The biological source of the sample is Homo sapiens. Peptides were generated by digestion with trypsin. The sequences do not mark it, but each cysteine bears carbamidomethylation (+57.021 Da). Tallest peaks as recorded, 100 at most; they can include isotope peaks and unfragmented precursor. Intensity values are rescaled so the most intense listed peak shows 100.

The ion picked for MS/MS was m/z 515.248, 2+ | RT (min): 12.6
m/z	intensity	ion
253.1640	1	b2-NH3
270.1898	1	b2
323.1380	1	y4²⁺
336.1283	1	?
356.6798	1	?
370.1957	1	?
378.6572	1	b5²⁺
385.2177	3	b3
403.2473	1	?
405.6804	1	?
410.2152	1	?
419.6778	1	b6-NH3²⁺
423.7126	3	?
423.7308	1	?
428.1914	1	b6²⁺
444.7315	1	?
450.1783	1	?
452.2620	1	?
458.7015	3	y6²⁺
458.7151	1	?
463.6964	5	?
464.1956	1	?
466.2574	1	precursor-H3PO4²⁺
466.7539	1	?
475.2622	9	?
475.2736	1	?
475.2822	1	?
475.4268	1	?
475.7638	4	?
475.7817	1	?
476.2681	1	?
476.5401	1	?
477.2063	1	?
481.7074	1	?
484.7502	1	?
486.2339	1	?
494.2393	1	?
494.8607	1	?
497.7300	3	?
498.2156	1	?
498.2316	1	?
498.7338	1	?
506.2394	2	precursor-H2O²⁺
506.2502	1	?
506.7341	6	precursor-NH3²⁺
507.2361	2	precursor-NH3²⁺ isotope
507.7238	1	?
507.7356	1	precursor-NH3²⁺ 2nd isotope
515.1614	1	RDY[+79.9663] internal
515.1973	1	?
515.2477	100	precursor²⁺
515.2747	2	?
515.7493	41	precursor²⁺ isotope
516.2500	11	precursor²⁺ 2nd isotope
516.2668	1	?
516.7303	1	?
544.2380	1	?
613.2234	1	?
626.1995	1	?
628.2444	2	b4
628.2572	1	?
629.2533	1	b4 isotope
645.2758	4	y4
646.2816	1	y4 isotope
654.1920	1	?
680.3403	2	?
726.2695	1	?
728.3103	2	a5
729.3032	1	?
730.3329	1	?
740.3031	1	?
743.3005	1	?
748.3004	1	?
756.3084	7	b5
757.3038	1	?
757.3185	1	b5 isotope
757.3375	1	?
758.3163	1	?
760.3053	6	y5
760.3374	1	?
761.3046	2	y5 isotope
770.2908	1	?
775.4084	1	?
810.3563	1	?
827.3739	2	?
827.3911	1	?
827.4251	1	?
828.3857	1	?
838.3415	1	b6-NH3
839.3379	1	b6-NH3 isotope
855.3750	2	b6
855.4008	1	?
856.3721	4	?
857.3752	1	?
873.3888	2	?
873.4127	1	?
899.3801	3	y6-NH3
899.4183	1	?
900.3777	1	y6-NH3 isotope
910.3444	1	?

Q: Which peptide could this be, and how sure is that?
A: LRDY[+79.9663]QVR, probability 95%

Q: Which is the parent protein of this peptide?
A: SWI/SNF-related matrix-associated actin-dependent regulator of chromatin subfamily A member 5 (SMARCA5, O60264), residues 180 to 186.